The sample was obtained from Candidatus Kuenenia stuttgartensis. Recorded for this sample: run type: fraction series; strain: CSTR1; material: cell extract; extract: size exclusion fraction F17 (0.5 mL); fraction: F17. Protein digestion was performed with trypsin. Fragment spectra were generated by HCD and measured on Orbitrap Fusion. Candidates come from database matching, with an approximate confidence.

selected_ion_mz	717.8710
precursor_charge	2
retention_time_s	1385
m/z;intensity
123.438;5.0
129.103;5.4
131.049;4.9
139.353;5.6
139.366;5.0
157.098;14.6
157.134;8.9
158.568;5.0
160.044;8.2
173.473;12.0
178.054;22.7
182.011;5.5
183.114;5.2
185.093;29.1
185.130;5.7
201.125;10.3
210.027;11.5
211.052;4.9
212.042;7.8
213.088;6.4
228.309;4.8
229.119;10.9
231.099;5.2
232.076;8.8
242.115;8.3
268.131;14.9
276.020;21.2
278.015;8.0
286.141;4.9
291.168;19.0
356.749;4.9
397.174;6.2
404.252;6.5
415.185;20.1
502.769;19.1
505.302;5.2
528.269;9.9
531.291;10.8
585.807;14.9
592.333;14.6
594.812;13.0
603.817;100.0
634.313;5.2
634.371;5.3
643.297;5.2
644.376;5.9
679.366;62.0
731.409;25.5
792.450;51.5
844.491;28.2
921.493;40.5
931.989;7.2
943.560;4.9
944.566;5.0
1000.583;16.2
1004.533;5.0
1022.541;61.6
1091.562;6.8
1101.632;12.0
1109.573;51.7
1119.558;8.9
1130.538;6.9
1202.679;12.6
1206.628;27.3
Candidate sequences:
- LDPSTEISSTIGSK	99%
Precursor mass error: +1.7 ppm
Explained intensity: 64%
Bonds covered: 10 of 13
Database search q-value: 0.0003
Protein's organism: Kuenenia stuttgartiensis
Measured neutral mass: 1433.727 Da
Order taken from the database: L1-D2, G12-K14
Assignments: [(603.82, "y12++"), (679.37, "y7"), (1022.54, "y10"), (1109.57, "y11"), (792.45, "y8"), (921.49, "y9"), (185.09, "internal PS"), (1206.63, "y12"), (415.19, "internal PSTE"), (502.77, "y10-H2O++"), (291.17, "y3"), (268.13, "internal PST-H2O"), (592.33, "y6"), (157.10, "internal PS-CO"), (594.81, "y12-H2O++"), (229.12, "b2"), (201.13, "a2"), (528.27, "internal PSTEI"), (1091.56, "y11-H2O"), (404.25, "y4"), (213.09, "internal DP"), (129.10, "y1-H2O"), (231.10, "internal TE"), (505.30, "y5"), (643.30, "b6"), (1004.53, "y10-H2O"), (286.14, "internal PST")]